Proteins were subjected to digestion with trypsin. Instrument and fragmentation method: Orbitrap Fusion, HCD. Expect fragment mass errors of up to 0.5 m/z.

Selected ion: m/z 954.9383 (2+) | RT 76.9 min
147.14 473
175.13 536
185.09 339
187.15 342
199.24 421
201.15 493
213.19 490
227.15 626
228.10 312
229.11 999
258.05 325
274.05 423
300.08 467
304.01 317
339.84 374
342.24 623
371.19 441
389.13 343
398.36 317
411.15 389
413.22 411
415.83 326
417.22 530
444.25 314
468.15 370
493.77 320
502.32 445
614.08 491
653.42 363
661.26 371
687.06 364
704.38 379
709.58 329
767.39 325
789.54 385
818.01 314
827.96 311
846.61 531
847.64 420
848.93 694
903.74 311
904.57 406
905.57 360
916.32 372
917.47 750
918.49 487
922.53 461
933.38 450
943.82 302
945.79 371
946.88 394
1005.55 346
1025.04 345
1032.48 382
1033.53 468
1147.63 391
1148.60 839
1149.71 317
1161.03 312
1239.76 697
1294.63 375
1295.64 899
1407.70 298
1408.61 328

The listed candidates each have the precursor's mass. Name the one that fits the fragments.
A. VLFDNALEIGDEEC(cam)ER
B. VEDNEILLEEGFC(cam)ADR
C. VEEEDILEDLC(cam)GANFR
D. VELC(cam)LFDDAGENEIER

D
b and y ion matches: 6 for A, 3 for B, 4 for C and 15 for D.

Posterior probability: 99%
Ions assigned: y1 175.13, a2 201.15, b2 229.11, b3 342.24, y3 417.22, b4 502.32, y12++ 704.38, y6 789.54, y8 917.47, y8 13C 918.49, precursor-H2O++ 945.79, y9 1032.48, y10 1147.63, y11 1294.63, y12 1407.70, y12 13C 1408.61